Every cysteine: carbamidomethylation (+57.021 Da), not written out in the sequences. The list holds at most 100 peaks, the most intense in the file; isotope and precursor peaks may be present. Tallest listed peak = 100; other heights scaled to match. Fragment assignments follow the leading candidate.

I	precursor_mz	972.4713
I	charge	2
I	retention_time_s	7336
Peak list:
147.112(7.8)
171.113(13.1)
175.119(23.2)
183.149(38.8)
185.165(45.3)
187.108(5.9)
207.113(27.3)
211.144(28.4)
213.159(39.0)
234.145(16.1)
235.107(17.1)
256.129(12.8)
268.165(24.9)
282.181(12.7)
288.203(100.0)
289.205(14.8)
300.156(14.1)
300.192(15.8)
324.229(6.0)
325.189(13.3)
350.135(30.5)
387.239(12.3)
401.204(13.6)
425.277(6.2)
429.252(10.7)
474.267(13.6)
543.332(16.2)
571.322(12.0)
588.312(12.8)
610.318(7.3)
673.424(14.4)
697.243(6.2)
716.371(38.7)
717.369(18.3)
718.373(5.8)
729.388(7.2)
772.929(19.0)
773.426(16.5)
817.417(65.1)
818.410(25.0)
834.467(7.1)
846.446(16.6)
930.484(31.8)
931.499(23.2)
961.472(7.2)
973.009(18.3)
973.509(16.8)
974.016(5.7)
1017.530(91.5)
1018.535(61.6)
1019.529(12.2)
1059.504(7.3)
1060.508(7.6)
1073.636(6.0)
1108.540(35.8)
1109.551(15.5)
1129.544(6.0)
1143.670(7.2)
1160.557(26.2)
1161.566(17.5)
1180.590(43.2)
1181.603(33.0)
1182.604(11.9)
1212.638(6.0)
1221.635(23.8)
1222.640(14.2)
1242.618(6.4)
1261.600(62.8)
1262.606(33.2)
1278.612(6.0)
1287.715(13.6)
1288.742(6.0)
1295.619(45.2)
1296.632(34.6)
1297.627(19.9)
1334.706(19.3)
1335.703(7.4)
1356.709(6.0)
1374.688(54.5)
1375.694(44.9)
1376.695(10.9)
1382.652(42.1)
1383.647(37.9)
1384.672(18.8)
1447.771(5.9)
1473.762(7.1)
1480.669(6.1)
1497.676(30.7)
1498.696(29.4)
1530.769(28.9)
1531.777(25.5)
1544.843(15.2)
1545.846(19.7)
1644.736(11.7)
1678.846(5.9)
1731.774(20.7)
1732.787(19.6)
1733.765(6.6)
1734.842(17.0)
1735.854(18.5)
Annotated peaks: y2 = 288.203 | y10 = 1017.530 | y8 = 817.417 | y10 M+1 = 1018.535 | a2 = 185.165 | y12 = 1295.619 | y11 = 1180.590 | y13 = 1382.652 | b2 = 213.159 | y7 = 716.371 | y13 M+1 = 1383.647 | y12 M+1 = 1296.632 | y11 M+1 = 1181.603 | y9 = 930.484 | y14 = 1497.676 | int SFD = 350.135 | int SF-CO = 207.113 | y1 = 175.119 | y16 = 1731.774 | y12 M+2 = 1297.627 | y16 M+1 = 1732.787 | y7 M+1 = 717.369 | int SF = 235.107 | b3 = 300.192 | y2 M+1 = 289.205 | int ADI = 300.156 | y4 = 474.267 | y5 = 588.312 | b3-H2O = 282.181 | y10 M+2 = 1019.529 | y11 M+2 = 1182.604 | y15 = 1644.736 | b4-H2O = 429.252 | y14-NH3 = 1480.669 | y12-NH3 = 1278.612 | int VS = 187.108 | y7 M+2 = 718.373
Assignment: LVSFDSN[+0.9840]YSLTGANADIR [very high, 99%]
Mods: deamidation on N7 | Error: +0.4 ppm | Backbone bonds with an ion: 14 of 17 | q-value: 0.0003 | Protein's organism: Bdellovibrio bacteriovorus | Precursor neutral mass: 1942.928 Da

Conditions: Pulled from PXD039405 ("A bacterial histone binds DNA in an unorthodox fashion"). Recorded for this sample: organism: Bdellovibrio bacteriovorus; material: cells; extract: whole cell extract; method: Q Exactive, HCD, 120 min gradient. Digestion enzyme: trypsin. Fragmentation type: HCD.